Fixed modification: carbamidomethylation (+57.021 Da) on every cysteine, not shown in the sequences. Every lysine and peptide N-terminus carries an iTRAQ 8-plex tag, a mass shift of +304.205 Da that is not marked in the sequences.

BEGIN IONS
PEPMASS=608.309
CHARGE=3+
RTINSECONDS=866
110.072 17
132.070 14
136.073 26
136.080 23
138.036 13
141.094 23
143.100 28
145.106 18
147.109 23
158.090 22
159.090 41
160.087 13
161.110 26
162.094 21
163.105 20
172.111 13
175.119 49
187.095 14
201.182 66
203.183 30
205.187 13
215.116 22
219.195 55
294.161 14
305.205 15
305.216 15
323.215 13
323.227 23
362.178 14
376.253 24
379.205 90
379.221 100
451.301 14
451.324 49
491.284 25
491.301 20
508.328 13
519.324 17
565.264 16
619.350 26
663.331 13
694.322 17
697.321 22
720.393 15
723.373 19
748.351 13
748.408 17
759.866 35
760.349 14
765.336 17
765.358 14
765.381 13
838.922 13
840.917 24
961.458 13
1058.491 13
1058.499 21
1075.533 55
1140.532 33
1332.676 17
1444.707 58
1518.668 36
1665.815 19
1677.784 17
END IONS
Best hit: WQEPGRAEADFGR
Certainty: 0.99
Calculated mass: 1821.9065 Da
Share of listed intensity explained: 32%
Cleavages seen: 8 of 12
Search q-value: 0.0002
Residues whose order the peaks leave open: P4-R6, A9-D10, F11-G12
Explained peaks: 175.119 -> y(1), 379.205 -> y(3), 565.264 -> y(5), 694.322 -> y(6), 765.358 -> y(7), 1075.533 -> y(10), 491.284 -> b(1), 619.350 -> b(2), 748.408 -> b(3), 1444.707 -> b(10), 158.090 -> y(1)-17, 215.116 -> y(2)-17, 362.178 -> y(3)-17, 961.458 -> y(9)-17, 1058.499 -> y(10)-17, 720.393 -> a(3), 159.090 -> imm(W)

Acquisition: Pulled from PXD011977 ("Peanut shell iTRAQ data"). Sample species: Arachis hypogaea. Digestion protease: trypsin. Mass spectrometer used: TripleTOF 5600.